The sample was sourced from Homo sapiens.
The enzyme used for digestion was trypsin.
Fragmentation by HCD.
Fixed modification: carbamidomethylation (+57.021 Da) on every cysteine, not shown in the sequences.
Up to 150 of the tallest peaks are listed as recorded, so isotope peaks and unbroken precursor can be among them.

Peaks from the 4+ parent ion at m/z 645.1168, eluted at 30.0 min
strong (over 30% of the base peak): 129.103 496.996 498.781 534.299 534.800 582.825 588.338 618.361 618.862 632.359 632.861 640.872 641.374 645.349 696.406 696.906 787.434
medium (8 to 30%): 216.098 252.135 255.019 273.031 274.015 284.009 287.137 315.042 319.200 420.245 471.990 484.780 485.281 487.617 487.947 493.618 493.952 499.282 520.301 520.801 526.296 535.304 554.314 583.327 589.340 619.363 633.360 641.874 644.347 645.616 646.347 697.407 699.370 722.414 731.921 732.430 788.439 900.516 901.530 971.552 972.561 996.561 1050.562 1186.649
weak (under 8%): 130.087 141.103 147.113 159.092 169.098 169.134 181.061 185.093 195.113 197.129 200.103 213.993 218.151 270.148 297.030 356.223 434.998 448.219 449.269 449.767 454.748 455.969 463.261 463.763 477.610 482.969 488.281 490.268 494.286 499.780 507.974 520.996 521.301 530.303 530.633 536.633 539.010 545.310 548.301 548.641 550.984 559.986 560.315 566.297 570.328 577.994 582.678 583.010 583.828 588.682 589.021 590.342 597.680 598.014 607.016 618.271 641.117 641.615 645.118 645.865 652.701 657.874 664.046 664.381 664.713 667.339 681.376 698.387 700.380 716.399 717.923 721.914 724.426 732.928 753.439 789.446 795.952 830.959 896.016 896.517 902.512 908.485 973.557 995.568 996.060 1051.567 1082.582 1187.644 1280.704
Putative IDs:
1) RARVQGAWAAPVKSQAIAQPATTAK 99%
Molecular formula: C113H189N37O32 | Calculated monoisotopic mass: 2576.4299 Da | Bonds covered: 16 of 24 | Taxon: Homo sapiens | Observed mass: 2576.438 Da | Stretches of unproven order: R1-W8, P20-A21
Fragment matches:
147.11	y1
218.15	y2
319.20	y3
420.25	y4
588.34	y6
716.40	y7
787.43	y8
900.52	y9
971.55	y10
1186.65	y12
657.87	y13(2+)
463.26	b8(2+)
996.56	b9
498.78	b9(2+)
534.30	b10(2+)
582.83	b11(2+)
632.36	b12(2+)
696.41	b13(2+)
493.62	b14(3+)
559.99	b16(3+)
896.02	b17(2+)
597.68	b17(3+)
995.57	b19(2+)
664.05	b19(3+)
129.10	y1-H2O
130.09	y1-NH3
570.33	y6-H2O
698.39	y7-H2O
699.37	y7-NH3
1082.58	y11-NH3
722.41	b7-NH3
908.49	b8-NH3
454.75	b8-NH3(2+)
490.27	b9-NH3(2+)
1050.56	b10-NH3
830.96	b16-NH3(2+)
645.12	parent(4+)
141.10	internal AP-CO
169.10	internal AP
169.13	internal PV-CO
197.13	internal PV
200.10	internal QA
216.10	internal SQ
252.14	internal PAT-H2O
270.15	internal PAT
287.14	internal SQA
159.09	imm. W
463.76	b8(2+) 13C
493.95	b14(3+) 13C
494.29	b14(3+) 13C2
499.28	b9(2+) 13C
499.78	b9(2+) 13C2
534.80	b10(2+) 13C
535.30	b10(2+) 13C2
583.33	b11(2+) 13C
583.83	b11(2+) 13C2
589.34	y6 13C
590.34	y6 13C2
598.01	b17(3+) 13C
632.86	b12(2+) 13C
633.36	b12(2+) 13C2
664.38	b19(3+) 13C
664.71	b19(3+) 13C2
696.91	b13(2+) 13C
697.41	b13(2+) 13C2
700.38	y7-NH3 13C
788.44	y8 13C
789.45	y8 13C2
896.52	b17(2+) 13C
972.56	y10 13C
973.56	y10 13C2
1051.57	b10-NH3 13C
1187.64	y12 13C